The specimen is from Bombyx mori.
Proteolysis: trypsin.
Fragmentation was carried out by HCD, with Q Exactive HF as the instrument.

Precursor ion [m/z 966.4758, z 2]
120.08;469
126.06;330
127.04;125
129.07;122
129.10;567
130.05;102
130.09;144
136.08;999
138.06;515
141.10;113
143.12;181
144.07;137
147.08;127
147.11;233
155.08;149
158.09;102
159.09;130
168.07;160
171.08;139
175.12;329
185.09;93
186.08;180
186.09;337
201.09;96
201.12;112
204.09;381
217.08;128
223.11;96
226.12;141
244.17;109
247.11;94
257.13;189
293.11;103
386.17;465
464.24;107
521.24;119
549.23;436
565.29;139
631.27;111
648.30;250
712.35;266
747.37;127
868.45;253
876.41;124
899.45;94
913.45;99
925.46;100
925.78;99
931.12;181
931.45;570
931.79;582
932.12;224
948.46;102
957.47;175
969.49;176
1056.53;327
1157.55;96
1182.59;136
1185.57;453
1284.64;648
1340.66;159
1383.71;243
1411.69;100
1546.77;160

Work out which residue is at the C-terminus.
Lysine, K.

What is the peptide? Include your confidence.
(cam)-AGAEYVVESTGVFTTTDK
ID confidence: 85%

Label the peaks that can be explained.
120.08 -> imm(F) | 129.07 -> b1+ | 129.10 -> y1-H2O+ | 130.09 -> y1-NH3+ | 136.08 -> imm(Y) | 147.11 -> y1+ | 158.09 -> a2+ | 186.09 -> b2+ | 201.09 -> internal AE | 217.08 -> internal ES | 257.13 -> b3+ | 293.11 -> internal EY | 386.17 -> b4+ | 464.24 -> y4+ | 521.24 -> a5+ | 549.23 -> b5+ | 565.29 -> y5+ | 648.30 -> b6+ | 712.35 -> y6+ | 747.37 -> b7+ | 868.45 -> y8+ | 876.41 -> b8+ | 957.47 -> precursor-H2O++ | 969.49 -> y9+ | 1056.53 -> y10+ | 1185.57 -> y11+ | 1284.64 -> y12+ | 1383.71 -> y13+ | 1546.77 -> y14+

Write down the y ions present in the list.
y1, y4, y5, y6, y8, y9, y10, y11, y12, y13 and y14.

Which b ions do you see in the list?
b1, b2, b3, b4, b5, b6, b7 and b8.